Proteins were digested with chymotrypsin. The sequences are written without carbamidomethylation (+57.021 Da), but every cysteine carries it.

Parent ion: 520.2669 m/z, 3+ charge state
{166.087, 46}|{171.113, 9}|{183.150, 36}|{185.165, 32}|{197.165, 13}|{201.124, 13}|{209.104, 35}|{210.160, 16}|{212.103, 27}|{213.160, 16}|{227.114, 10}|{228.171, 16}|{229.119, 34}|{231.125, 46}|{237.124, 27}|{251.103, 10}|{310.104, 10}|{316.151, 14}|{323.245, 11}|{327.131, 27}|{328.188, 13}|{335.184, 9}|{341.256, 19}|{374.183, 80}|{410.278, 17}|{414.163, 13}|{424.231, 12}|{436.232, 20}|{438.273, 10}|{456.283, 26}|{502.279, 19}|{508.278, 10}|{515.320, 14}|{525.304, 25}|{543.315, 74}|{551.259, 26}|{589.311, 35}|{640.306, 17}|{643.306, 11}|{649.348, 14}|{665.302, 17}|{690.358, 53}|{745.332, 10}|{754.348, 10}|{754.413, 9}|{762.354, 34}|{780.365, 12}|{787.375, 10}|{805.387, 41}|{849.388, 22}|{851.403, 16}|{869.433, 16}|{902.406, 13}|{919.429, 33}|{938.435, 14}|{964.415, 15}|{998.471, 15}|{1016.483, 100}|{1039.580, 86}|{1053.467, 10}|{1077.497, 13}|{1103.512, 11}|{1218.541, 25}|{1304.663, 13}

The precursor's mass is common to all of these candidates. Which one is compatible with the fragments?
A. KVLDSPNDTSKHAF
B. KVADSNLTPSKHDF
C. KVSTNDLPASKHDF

A - KVLDSPNDTSKHAF. How many b and y ions does each candidate match? 17 for A, 2 for B and 2 for C.

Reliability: 0.99
Ion assignments: 166.087 y1, 185.165 internal-VL-28, 201.124 internal-LD-28, 209.104 internal-HA, 210.160 b2-18, 212.103 internal-PN, 213.160 internal-VL, 228.171 b2, 229.119 internal-LD, 237.124 y2, 316.151 internal-LDS, 323.245 b3-18, 327.131 internal-PND, 328.188 internal-VLD, 341.256 b3, 374.183 y3, 414.163 internal-DSPN, 424.231 internal-SKHA, 438.273 b4-18, 456.283 b4, 502.279 y4, 515.320 a5, 525.304 b5-18, 543.315 b5, 589.311 y5, 643.306 internal-PNDTSK, 690.358 y6, 754.413 b7, 787.375 y7-18, 805.387 y7, 869.433 b8, 902.406 y8-17, 919.429 y8, 998.471 y9-18, 1016.483 y9, 1103.512 y10, 1218.541 y11, 1304.663 b12-18